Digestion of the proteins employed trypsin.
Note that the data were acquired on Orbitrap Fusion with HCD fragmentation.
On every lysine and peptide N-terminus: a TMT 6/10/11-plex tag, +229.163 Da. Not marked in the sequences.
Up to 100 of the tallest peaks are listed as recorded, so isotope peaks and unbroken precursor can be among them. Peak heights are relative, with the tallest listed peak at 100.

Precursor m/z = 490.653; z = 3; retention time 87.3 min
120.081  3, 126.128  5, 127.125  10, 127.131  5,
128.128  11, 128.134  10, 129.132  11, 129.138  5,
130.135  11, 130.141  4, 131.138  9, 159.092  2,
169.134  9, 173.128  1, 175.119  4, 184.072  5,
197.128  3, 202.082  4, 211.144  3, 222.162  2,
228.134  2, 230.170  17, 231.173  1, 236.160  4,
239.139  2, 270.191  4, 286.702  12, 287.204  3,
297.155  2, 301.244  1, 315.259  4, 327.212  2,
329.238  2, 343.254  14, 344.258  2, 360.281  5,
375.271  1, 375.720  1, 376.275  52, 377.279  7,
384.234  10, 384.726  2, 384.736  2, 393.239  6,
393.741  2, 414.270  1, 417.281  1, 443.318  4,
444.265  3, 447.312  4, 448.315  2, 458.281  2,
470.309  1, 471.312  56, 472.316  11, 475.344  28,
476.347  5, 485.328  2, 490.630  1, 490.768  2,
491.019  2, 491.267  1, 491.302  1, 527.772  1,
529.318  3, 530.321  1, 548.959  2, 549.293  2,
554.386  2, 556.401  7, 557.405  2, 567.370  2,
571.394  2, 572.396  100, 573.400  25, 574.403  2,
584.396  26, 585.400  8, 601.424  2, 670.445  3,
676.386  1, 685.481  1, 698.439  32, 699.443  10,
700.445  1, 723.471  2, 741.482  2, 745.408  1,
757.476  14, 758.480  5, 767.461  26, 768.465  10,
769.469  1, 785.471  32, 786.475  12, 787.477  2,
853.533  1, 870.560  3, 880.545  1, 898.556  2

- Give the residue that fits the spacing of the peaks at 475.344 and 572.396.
  It works out to 97.052, which fits proline (P) (residue mass 97.053).

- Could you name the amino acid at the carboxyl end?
  K (lysine).

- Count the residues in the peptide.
  Residues: 9.

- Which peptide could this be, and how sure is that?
  LQINSLPVK 0.99

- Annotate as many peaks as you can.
  126.13 (tag reporter); 127.13 (tag reporter); 127.13 (tag reporter); 128.13 (tag reporter); 128.13 (tag reporter); 129.13 (tag reporter); 129.14 (tag reporter); 130.14 (tag reporter); 130.14 (tag reporter); 131.14 (tag reporter); 169.13 (int(PV-CO)); 184.07 (int(NS-H2O)); 197.13 (int(PV)); 202.08 (int(NS)); 211.14 (int(LP)); 228.13 (int(IN)); 230.17 (tag ion); 231.17 (tag ion isotope); 286.70 (y3++); 287.20 (y3++ isotope); 315.26 (a1); 343.25 (b1); 344.26 (b1 isotope); 376.28 (y1); 377.28 (y1 isotope); 443.32 (a2); 471.31 (b2); 472.32 (b2 isotope); 475.34 (y2); 476.35 (y2 isotope); 554.39 (y3-H2O); 556.40 (a3); 557.41 (a3 isotope); 567.37 (b3-NH3); 572.40 (y3); 573.40 (y3 isotope); 574.40 (y3 2nd isotope); 584.40 (b3); 585.40 (b3 isotope); 670.45 (a4); 685.48 (y4); 698.44 (b4); 699.44 (b4 isotope); 700.45 (b4 2nd isotope); 757.48 (a5); 758.48 (a5 isotope); 767.46 (b5-H2O); 768.47 (b5-H2O isotope); 769.47 (b5-H2O 2nd isotope); 785.47 (b5); 786.48 (b5 isotope); 787.48 (b5 2nd isotope); 870.56 (a6); 880.55 (b6-H2O); 898.56 (b6)

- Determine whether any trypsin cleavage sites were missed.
  No.